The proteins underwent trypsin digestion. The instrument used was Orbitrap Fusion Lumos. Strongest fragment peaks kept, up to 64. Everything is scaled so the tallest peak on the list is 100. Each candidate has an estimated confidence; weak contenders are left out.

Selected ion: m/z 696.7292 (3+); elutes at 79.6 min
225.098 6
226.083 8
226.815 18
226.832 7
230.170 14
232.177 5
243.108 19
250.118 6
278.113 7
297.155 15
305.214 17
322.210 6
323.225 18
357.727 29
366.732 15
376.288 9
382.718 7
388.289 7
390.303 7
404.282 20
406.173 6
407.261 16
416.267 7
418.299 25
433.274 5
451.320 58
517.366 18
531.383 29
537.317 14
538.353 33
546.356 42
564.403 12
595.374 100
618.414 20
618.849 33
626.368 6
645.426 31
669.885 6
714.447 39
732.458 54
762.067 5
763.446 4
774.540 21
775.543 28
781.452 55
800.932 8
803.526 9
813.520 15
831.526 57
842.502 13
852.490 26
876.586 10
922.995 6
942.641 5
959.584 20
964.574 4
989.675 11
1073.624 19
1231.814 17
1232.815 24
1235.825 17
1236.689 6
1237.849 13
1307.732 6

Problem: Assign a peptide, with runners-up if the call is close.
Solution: [TMTpro]-LINSVQNYAWGSK[TMTpro]
Certainty: 99%

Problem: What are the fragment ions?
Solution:
243.108  internal-QN
250.118  internal-NY-CO
278.113  internal-NY
305.214  whole tag
382.718  y4-NH3 2+
390.303  a1
406.173  internal-QNY
418.299  b1
451.320  y1
531.383  b2
538.353  y2
595.374  y3
645.426  b3
714.447  b4-H2O
732.458  b4
763.446  y4-H2O
781.452  y4
803.526  a5
813.520  b5-H2O
831.526  b5
852.490  y5
959.584  b6
1073.624  b7
1236.689  b8
1307.732  b9

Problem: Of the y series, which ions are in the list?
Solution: y1, y2, y3, y4 and y5.